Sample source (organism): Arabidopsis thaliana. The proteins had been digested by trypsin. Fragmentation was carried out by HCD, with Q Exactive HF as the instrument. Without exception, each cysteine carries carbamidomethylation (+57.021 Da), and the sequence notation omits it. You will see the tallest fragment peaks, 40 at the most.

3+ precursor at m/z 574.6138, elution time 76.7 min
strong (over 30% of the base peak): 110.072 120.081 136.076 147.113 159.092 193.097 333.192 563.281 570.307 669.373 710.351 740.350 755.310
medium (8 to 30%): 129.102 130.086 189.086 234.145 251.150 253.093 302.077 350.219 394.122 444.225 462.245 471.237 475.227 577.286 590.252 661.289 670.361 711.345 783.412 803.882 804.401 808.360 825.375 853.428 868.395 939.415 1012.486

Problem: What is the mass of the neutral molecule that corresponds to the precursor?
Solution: The m/z less the proton mass (1.00728), all multiplied by 3, is 1720.820 Da.

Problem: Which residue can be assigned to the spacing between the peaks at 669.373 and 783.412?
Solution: The residue mass of asparagine (N) is 114.043, which matches the gap of 114.039.

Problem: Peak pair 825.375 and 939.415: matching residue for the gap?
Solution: A gap of 114.040 fits asparagine (N), residue mass 114.043.

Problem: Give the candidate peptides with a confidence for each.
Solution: GYIHVVNNDFTEWK, probability 99%

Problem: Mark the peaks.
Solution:
immonium H: 110.072
immonium F: 120.081
y1-H2O: 129.102
y1-NH3: 130.086
immonium Y: 136.076
y1: 147.113
immonium W: 159.092
a2: 193.097
int(IH): 251.150
y2: 333.192
int(IHV): 350.219
y3-H2O: 444.225
b4: 471.237
y4: 563.281
b5: 570.307
b6: 669.373
y5: 710.351
b7: 783.412
y6-NH3: 808.360
y6: 825.375
y7: 939.415
b9: 1012.486

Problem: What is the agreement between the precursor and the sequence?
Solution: Compared with the calculated m/z (574.6142), the error amounts to -0.8 ppm.

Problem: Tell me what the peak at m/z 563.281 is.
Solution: The peak at m/z 563.281 comes from y4, that is, the last 4 residues (TEWK), charge 1+.